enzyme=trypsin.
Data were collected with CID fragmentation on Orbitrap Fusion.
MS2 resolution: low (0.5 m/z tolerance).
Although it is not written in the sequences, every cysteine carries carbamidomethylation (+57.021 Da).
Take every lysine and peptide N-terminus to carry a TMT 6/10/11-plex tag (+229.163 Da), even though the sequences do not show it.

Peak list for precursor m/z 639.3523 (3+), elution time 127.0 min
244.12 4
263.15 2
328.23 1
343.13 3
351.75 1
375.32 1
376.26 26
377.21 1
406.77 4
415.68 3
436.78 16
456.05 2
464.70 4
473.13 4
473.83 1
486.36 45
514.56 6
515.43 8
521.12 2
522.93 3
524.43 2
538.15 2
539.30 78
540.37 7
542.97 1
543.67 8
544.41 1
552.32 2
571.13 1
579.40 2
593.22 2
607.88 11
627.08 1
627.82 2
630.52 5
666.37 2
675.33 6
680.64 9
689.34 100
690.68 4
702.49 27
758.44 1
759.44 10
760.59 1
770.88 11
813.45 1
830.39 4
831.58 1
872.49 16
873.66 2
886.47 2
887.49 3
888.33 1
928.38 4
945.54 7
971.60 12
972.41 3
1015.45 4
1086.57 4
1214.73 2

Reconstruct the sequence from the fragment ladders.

With m/z 639.3523 and charge 3+, the precursor has a neutral mass of 1915.035 Da.

Take water plus a proton (19.018) as the start and read the y series from the C-terminus:
y1 376.26: +357.24 = K(+229.16)
y2 539.30: +163.04 = Y
y3 702.49: +163.19 = Y
y4 830.39: +127.90 = Q
y5 945.54: +115.15 = D
Difference between MH+ and the last y ion: 970.50 = residues not identified by this step

b series from the N-terminal end, starting value H+ (1.007):
b 630.52: +629.51 = residues not identified by this step
b 759.44: +128.92 = E
b 872.49: +113.05 = L/I
b 971.60: +99.11 = V
b 1086.57: +114.97 = D
b 1214.73: +128.16 = Q
Step from the final b ion to the whole peptide (MH+ - H2O): 683.30 = residues not identified by this step

Together the steps give [629.51 Da]ELVDQYYK, with each open stretch written as its mass. L is written for L/I.

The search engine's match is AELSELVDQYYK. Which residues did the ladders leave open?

629.51: [TMT6plex]-AELS, 629.359 by calculation
Total: 1915.034 Da calculated, 1915.035 Da from the precursor.

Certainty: 99%
Assignments: 376.26 (y1), 377.21 (y1 iso1), 415.68 (y4++), 436.78 (b6++), 486.36 (b7++), 515.43 (a3), 522.93 (y6++), 539.30 (y2), 540.37 (y2 iso1), 607.88 (b9++), 630.52 (b4), 680.64 (b10-H2O++), 689.34 (b10++), 702.49 (y3), 759.44 (b5), 760.59 (b5 iso1), 770.88 (b11++), 830.39 (y4), 831.58 (y4 iso1), 872.49 (b6), 873.66 (b6 iso1), 945.54 (y5), 971.60 (b7), 972.41 (b7 iso1), 1086.57 (b8), 1214.73 (b9)